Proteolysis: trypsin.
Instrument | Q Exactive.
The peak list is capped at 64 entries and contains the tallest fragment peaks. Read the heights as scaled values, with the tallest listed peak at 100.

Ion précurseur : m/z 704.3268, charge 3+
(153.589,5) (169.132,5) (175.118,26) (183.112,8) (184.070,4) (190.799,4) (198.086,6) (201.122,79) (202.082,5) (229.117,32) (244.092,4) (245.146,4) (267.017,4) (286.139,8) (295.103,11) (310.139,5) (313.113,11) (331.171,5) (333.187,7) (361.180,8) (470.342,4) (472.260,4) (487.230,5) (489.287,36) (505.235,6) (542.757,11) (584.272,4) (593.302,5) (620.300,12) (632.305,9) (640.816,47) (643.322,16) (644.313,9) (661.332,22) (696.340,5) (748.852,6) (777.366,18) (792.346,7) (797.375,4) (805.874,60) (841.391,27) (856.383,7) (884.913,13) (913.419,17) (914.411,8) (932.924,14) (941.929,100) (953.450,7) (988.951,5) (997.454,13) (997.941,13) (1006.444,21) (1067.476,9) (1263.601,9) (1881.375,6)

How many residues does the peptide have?
23 residues long.

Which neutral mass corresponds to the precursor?
Taking the proton mass 1.00728 off the m/z and then multiplying by 3 gives 2109.959 Da.

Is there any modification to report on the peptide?
No modification to report.

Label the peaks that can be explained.
- y21 2+, 941.929
- a2, 201.122
- y17 2+, 805.874
- y13 2+, 640.816
- y4, 489.287
- b2, 229.117
- y18 2+, 841.391
- y1, 175.118
- y6, 661.332
- y22 2+, 1006.444
- y16 2+, 777.366
- y20 2+, 913.419
- y6-H2O, 643.322
- y21-H2O 2+, 932.924
- y19 2+, 884.913
- y22-NH3 2+, 997.941
- y22-H2O 2+, 997.454
- y11 2+, 542.757
- y11-NH3, 1067.476
- y13-NH3 2+, 632.305
- y13-NH3, 1263.601
- y6-NH3, 644.313
- b3, 286.139
- y8-NH3, 856.383
- y10-H2O 2+, 505.235
- y15 2+, 748.852
- int. PPD, 310.139
- int. GGS, 202.082
- y6 2+, 331.171
- int. GGS-H2O, 184.070
- y4-NH3, 472.260
- int. EGG, 244.092
- y4 2+, 245.146

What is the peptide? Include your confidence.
{"VEGGSAGGSEPVGGPPDGDGTRR": "99%"}

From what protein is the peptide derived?
RRM domain-containing protein (NITMOv2_3975, A0A0K2GHL5), residues 75 to 97.

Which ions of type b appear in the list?
b2 and b3.

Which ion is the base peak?
The ion y21 2+ accounts for m/z 941.929: the last 21 residues (GGSAGGSEPVGGPPDGDGTRR), charge 2+.